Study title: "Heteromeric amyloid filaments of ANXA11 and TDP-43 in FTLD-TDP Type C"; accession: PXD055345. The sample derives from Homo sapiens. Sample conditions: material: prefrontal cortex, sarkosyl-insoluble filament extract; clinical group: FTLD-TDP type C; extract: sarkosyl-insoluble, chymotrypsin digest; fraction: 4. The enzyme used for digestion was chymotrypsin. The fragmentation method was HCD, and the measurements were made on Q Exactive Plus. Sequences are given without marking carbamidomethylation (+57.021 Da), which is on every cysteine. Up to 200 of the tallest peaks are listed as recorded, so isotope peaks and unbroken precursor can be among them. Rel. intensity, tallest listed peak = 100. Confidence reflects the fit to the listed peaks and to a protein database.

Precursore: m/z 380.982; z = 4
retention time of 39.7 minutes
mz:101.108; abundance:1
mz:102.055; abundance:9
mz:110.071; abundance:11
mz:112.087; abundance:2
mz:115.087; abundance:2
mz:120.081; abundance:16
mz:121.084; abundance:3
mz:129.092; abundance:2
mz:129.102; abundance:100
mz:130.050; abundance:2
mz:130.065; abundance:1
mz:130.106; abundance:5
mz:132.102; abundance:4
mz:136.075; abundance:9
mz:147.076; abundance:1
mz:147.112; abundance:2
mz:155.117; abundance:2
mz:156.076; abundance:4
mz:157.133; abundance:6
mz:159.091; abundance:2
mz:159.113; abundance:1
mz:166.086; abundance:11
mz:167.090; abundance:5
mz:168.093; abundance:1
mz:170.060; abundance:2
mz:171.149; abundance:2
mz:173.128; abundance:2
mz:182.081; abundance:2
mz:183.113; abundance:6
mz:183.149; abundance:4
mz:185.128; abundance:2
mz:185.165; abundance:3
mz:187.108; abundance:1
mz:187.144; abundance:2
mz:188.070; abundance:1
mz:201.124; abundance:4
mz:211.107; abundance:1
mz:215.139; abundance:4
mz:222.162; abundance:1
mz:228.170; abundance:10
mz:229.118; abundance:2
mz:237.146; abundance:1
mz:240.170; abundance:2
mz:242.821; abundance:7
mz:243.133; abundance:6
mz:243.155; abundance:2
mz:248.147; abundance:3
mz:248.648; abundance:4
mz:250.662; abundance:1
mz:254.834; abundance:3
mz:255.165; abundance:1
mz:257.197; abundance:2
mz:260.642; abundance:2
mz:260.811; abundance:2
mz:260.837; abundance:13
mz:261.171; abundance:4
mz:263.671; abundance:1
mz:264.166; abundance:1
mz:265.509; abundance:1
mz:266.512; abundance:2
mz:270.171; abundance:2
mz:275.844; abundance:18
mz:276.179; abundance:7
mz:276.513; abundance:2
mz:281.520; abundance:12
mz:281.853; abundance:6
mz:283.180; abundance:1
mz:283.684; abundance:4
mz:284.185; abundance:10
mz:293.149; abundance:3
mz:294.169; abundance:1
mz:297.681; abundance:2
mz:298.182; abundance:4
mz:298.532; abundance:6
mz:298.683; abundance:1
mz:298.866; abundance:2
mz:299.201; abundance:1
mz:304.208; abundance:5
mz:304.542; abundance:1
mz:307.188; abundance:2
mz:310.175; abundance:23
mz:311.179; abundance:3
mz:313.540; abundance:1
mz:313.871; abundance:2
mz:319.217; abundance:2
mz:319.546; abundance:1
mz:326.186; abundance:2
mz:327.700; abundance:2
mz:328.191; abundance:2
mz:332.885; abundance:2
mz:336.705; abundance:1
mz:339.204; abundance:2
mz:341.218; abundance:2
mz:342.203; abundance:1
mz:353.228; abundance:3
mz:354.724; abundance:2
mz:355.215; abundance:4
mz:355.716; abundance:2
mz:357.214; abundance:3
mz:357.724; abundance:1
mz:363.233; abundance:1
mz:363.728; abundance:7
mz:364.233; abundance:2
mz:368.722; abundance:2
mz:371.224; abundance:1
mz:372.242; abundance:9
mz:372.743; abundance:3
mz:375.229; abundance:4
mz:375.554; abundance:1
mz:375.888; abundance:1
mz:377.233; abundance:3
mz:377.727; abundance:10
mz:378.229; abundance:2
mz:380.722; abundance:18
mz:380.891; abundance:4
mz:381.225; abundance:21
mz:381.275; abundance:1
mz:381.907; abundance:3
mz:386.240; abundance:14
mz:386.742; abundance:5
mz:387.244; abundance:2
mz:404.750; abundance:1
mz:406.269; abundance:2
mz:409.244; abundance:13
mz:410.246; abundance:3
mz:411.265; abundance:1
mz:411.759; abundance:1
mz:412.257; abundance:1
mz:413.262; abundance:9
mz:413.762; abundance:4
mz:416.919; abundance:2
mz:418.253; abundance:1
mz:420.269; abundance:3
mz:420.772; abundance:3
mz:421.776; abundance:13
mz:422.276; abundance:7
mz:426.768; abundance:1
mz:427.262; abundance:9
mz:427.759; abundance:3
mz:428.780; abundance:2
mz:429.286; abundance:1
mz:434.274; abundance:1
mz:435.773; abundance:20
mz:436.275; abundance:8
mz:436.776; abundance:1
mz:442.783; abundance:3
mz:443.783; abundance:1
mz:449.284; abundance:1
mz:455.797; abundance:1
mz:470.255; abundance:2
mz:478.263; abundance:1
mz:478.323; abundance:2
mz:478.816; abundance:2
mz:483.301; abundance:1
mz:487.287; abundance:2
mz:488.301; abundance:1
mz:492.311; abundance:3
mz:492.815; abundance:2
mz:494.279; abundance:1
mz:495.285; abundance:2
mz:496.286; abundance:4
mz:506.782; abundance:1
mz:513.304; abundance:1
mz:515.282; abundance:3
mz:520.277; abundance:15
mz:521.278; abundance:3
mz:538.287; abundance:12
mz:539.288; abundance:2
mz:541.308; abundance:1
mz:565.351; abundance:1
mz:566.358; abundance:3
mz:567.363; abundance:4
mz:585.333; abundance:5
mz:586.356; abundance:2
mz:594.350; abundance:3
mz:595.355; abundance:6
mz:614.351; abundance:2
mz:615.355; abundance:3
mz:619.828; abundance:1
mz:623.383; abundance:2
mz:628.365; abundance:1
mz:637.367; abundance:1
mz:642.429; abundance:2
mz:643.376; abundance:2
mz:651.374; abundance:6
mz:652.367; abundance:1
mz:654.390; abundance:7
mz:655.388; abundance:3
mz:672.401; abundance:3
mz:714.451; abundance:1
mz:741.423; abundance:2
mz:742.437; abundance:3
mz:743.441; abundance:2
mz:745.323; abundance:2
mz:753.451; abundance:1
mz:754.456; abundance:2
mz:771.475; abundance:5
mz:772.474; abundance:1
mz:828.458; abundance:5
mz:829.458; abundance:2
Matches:
1) KKTGKEVVLEVKY	confident, 99%
Mods: none
Molecular formula: C70H121N17O20
Calculated mass: 1519.8974 Da
From protein: Alpha-1-syntrophin (SNTA1, Q13424)
Residues: 156-168
Protein's organism: Homo sapiens
Observed mass: 1519.899 Da
Identified fragments: y1 (182.081), y2 (310.175), y3 (409.244), y4 (538.287), y5 (651.374), y5 2+ (326.186), b2 (257.197), b2 2+ (129.102), b6 (672.401), b6 2+ (336.705), b7 (771.475), b7 2+ (386.240), b8 2+ (435.773), b9 2+ (492.311), y2-NH3 (293.149), y2-NH3 2+ (147.076), y4-H2O (520.277), y4-H2O 2+ (260.642), b2-NH3 (240.170), b3-NH3 (341.218), b5-NH3 2+ (263.671), b6-H2O (654.390), b6-H2O 2+ (327.700), b6-NH3 2+ (328.191), b7-H2O 2+ (377.233), b7-NH3 2+ (377.727), b8-H2O 2+ (426.768), b8-NH3 2+ (427.262), a1 (101.108), EV-CO internal (201.124), EV-H2O internal (211.107), LE-CO internal (215.139), VK internal (228.170), EV internal (229.118), LE internal (243.133), KEV-H2O internal (339.204), VLE internal (342.203), KEV internal (357.214), imm E (102.055), imm Y (136.075), y2 isotope (311.179), b7-NH3 2+ isotope (378.229), b7 2+ isotope (386.742), b7 2+ 2nd isotope (387.244), y3 isotope (410.246), b8 2+ isotope (436.275), b8 2+ 2nd isotope (436.776), b9 2+ isotope (492.815), y4-H2O isotope (521.278), y4 isotope (539.288), b6-H2O isotope (655.388), b7 isotope (772.474)